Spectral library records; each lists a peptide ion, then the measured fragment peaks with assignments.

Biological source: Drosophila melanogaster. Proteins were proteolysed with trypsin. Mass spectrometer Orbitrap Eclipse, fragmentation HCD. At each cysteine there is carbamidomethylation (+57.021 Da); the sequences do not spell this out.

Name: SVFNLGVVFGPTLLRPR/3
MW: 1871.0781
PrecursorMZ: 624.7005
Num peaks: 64
158.092 208 y1-NH3
159.113 473 a2
175.119 43 y1
183.149 107
186.087 45
187.107 163 b2
200.139 54 NL-CO internal
211.144 147
213.148 48
215.164 48
216.098 46
217.097 44
218.149 74
228.134 54 NL internal
234.123 49 FN-CO internal
239.094 49
239.164 41
245.091 41
256.166 49 GVV internal
262.118 185 FN internal
310.158 114
310.212 80
333.155 56
334.177 55 b3
455.284 107 y8²⁺
496.204 75
528.818 123 y9²⁺
578.353 322 y10²⁺
627.886 131 y11²⁺
643.430 61
654.375 47
656.398 999 y12²⁺
697.725 58
712.939 300 y13²⁺
721.070 62
721.405 192
769.961 303 y14²⁺
770.439 240
770.762 127
780.495 67
794.104 47
797.434 96
834.983 86 y15-NH3²⁺
843.495 440 y15²⁺
843.996 498 y15²⁺+i
849.477 56
852.540 68 y7
892.537 48 y8-NH3
899.497 66
903.582 91
908.512 48
909.562 81 y8
939.477 53
958.528 49
959.035 110
972.528 94
1008.551 51
1032.619 82
1038.541 45
1039.601 71 y9-NH3
1046.567 49
1056.626 77 y9
1067.595 46
1081.584 68
Confidence: 0.99